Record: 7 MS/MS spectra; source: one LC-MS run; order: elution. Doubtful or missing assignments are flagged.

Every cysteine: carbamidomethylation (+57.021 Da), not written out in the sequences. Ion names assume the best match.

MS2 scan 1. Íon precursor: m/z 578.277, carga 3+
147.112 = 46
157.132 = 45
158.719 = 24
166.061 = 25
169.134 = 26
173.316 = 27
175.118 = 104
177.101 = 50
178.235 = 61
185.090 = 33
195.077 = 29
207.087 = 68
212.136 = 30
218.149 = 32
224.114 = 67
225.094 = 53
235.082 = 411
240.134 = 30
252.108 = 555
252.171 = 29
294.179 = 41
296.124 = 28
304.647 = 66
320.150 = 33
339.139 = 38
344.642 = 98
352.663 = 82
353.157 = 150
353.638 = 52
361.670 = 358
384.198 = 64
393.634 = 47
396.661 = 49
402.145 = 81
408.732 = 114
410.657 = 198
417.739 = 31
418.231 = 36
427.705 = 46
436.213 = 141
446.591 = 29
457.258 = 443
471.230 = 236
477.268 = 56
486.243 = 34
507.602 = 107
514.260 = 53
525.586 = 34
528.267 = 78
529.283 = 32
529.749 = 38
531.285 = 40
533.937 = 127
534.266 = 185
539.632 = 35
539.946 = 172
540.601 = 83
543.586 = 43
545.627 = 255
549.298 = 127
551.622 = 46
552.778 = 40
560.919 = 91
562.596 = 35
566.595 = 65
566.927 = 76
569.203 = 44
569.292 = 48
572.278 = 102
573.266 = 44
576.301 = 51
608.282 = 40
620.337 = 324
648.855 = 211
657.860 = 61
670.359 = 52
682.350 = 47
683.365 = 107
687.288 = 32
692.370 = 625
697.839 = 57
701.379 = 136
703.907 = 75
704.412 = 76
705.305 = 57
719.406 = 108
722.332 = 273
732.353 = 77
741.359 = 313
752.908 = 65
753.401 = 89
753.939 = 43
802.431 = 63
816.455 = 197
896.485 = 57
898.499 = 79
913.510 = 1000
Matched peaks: y1 +R = 175.12 | y4 +SSS = 436.21 | y5 +L = 549.30 | y6 +A = 620.34 | y7 +V = 719.41 | y8 +P = 816.46 | y8^2+ = 408.73 | y9 +P = 913.51 | y9^2+ = 457.26 | y13^2+ = 697.84 | y14^2+ +S = 741.36 | b2 +NH = 252.11 | b3 +S = 339.14 | b7^2+ = 410.66 | y5-H2O = 531.29 | y9-NH3 = 896.49 | y13-H3PO4^2+ = 648.86 | y14-H3PO4^2+ = 692.37 | y14-H2O^2+ = 732.35 | b2-NH3 = 235.08 | b7-H3PO4 = 722.33 | b7-H3PO4^2+ = 361.67 | b7-NH3^2+ = 402.15 | a2 = 224.11 | precursor-H2O^3+ = 572.28 | internal PPV = 294.18
Proposed sequence: NHSGS(ph)RTPPVALSSSR
How sure: 50%
Runners-up: NHSGSRT(ph)PPVALSSSR - 45%
Localization is not certain.
Observed mass: 1731.809 Da

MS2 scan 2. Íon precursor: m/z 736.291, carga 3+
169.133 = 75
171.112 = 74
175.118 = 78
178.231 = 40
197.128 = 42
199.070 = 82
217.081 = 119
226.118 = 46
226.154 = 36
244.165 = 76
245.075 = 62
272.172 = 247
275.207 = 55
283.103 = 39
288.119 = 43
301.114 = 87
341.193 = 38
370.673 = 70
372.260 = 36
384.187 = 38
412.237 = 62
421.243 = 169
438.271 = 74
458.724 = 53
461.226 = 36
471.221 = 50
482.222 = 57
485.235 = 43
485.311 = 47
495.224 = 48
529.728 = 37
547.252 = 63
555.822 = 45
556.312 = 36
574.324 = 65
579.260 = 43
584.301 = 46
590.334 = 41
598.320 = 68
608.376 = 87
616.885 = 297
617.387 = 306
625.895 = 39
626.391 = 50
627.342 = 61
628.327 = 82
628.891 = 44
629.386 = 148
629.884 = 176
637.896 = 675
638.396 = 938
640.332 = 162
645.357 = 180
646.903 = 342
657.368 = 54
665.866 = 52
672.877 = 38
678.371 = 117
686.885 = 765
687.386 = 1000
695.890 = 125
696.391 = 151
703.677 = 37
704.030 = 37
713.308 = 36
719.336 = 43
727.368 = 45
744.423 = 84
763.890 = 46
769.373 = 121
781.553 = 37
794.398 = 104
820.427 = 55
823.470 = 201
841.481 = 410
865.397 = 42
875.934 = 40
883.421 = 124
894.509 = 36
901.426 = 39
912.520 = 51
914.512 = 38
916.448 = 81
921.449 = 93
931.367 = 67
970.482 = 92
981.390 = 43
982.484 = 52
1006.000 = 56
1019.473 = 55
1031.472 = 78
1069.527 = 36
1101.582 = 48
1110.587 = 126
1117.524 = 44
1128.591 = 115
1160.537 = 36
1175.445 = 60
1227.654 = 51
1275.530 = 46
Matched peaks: y2 +KK = 275.21 | y3 +Y = 438.27 | y5 +SD = 640.33 | y6 +E = 769.37 | y7 +F = 916.45 | y7^2+ = 458.72 | y8 +D = 1031.47 | y10 +DE = 1275.53 | b5 = 547.25 | y3-NH3 = 421.24
Proposed sequence: KMADTS(ph)SMDEDFESDYKK
How sure: 55%
Runners-up: KMADTSS(ph)MDEDFESDYKK - 30%; another sequence or form - 15%
Localization is not certain.
Observed mass: 2205.851 Da

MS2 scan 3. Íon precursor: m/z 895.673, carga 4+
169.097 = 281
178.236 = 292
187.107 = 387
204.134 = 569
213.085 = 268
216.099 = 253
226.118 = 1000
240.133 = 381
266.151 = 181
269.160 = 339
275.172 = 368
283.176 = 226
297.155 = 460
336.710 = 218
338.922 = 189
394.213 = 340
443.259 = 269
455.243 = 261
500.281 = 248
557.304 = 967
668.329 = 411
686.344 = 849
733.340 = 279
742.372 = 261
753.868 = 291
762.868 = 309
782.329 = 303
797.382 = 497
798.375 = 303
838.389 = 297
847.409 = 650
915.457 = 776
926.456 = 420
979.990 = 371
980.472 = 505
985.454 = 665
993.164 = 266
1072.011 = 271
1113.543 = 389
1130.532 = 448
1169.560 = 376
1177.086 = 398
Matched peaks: y2 +GK = 204.13 | y3 +A = 275.17 | y5 +PA = 443.26 | y6 +G = 500.28 | y7 +G = 557.30 | y8 +E = 686.34 | y10 +TQ = 915.46 | y12 +SQ = 1130.53 | b3 +AGP = 226.12 | b4 +A = 297.16 | y2-NH3 = 187.11 | y8-H2O = 668.33 | y9-NH3 = 797.38 | y16-NH3^2+ = 753.87 | b18-H3PO4^2+ = 979.99 | a4 = 269.16 | internal PA = 169.10 | internal QS = 216.10 | internal PAA = 240.13 | internal PPA = 266.15
Proposed sequence: AGPAWMVTRS(ph)EGHEEKPLPPAQSQTQEGGPAAGK
How sure: 55%
Runners-up: AGPAWMVT(ph)RSEGHEEKPLPPAQSQTQEGGPAAGK - 35%
Localization is not certain.
Observed mass: 3578.663 Da

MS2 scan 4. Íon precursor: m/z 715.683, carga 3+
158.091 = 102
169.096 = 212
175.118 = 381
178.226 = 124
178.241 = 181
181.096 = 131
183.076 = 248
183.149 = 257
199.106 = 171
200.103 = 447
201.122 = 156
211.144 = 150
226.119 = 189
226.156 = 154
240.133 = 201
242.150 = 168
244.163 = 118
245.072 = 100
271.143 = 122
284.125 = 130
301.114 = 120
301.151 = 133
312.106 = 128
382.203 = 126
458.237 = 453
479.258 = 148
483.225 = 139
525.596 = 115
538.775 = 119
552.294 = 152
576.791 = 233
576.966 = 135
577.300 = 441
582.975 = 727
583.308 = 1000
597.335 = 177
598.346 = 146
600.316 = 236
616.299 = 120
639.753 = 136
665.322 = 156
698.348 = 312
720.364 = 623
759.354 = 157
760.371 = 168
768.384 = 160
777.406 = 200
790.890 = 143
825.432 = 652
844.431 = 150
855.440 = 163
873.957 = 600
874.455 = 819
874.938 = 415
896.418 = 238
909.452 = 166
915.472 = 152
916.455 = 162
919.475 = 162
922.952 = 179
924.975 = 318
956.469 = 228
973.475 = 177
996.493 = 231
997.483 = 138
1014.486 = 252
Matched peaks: y1 +R = 175.12 | y4^2+ +VGR = 244.16 | y8 = 915.47 | y8^2+ = 458.24 | y17^2+ = 922.95 | y18^2+ +T = 973.48 | b2 +AQ = 200.10 | b3 +T = 301.15 | y1-NH3 = 158.09 | y5-H2O = 598.35 | y11-H3PO4^2+ = 576.79 | y14-H3PO4^2+ = 720.36 | y16-H3PO4^2+ = 825.43 | y17-H3PO4^2+ = 873.96 | b2-NH3 = 183.08 | b3-NH3 = 284.13 | y17-H3PO4^2+ isotope = 874.46
Proposed sequence: AQTPPISSLPAS(ph)PSDEVGRR
How sure: 85%
Runners-up: another sequence or form - 15%
Backbone bonds with an ion: 5 of 19 | Observed mass: 2144.027 Da

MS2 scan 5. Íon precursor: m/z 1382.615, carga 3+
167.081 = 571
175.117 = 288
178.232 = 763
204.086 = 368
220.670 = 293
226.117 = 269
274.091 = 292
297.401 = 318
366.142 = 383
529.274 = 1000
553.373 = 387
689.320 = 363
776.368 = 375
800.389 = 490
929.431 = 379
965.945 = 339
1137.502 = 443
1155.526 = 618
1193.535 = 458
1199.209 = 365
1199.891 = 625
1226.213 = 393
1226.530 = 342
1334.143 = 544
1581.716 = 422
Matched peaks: y1 +R = 175.12 | y4 +PQE = 529.27 | y7 +PSS = 800.39 | y8 +E = 929.43 | y10 +PE = 1155.53 | y14 = 1581.72 | y17^2+ +PDH = 965.95 | y10-H2O = 1137.50
Proposed sequence: ASQPS(ph)PPAQEAGYSTLAQSYTPDHPSELPEEPSSPQER
How sure: 25%
Runners-up: ASQPSPPAQEAGYSTLAQSYT(ph)PDHPSELPEEPSSPQER - 10%; ASQPSPPAQEAGYSTLAQS(ph)YTPDHPSELPEEPSSPQER - 5%; ASQPSPPAQEAGYS(ph)TLAQSYTPDHPSELPEEPSSPQER - 5%; another sequence or form - 55%
Localization is not certain.
Observed mass: 4144.823 Da

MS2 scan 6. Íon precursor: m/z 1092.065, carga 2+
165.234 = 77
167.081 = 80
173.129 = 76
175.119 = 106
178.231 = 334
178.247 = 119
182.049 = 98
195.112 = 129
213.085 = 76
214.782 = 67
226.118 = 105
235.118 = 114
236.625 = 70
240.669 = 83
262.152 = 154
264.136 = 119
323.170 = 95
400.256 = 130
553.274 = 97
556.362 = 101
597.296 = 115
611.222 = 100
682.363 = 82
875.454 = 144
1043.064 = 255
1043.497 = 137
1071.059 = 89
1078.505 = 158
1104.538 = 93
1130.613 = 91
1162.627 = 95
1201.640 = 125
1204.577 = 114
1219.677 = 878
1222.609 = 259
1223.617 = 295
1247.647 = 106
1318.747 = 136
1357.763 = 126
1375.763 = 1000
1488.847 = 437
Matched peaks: y4 = 400.26 | y5 +R = 556.36 | y11 = 1219.68 | y12 +V = 1318.75 | y13 +G = 1375.76 | y14 +I = 1488.85 | y13-H2O = 1357.76 | b6-H3PO4 = 597.30 | precursor-H3PO4^2+ = 1043.06
Proposed sequence: VNNS(ph)SLIGVGYTQTLRPGVK
How sure: 70%
Runners-up: VNNSS(ph)LIGVGYTQTLRPGVK - 20%
Localization is not certain.
Observed mass: 2182.115 Da

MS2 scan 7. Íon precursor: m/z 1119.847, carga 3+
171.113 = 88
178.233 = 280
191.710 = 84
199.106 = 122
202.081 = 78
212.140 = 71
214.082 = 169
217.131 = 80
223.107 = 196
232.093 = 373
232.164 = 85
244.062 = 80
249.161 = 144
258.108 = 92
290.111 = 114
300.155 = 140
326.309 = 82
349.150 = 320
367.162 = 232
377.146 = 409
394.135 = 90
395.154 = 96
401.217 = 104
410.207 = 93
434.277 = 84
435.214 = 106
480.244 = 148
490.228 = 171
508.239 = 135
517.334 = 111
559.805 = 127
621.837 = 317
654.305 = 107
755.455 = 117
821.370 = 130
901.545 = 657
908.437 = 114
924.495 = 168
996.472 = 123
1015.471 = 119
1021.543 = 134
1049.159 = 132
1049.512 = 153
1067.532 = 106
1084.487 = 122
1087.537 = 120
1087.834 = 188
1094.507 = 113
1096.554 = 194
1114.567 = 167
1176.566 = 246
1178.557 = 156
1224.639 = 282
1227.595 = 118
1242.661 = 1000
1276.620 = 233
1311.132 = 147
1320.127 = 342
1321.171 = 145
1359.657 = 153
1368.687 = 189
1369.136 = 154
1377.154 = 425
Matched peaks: y4 = 517.33 | y7 +IRD = 901.55 | y10 +PED = 1242.66 | y10^2+ = 621.84 | b3 +SGS = 232.09 | b4 +Y = 395.15 | b5 +L = 508.24 | b3-H2O = 214.08 | b4-H2O = 377.15 | b5-H2O = 490.23 | a4 = 367.16 | a5 = 480.24
Proposed sequence: SGSYLNSSINSAWS(ph)EHSLDPEDIRDELKK
How sure: 15%
Runners-up: SGSYLNSSINSAWSEHS(ph)LDPEDIRDELKK - 10%; SGSYLNSS(ph)INSAWSEHSLDPEDIRDELKK - 10%; SGSYLNS(ph)SINSAWSEHSLDPEDIRDELKK - 10%; another sequence or form - 55%
Localization is not certain.
Observed mass: 3356.519 Da

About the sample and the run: The sample was sourced from Mus musculus. Sample conditions: strain: C57; material: sensorimotor cortex homogenate; treatment: alpha-synuclein preformed fibrils; time: 3 months post-injection; extract: phosphopeptide enrichment (PolyMAC). Peptides were produced with trypsin as the protease. Acquired on Orbitrap Fusion Lumos with HCD.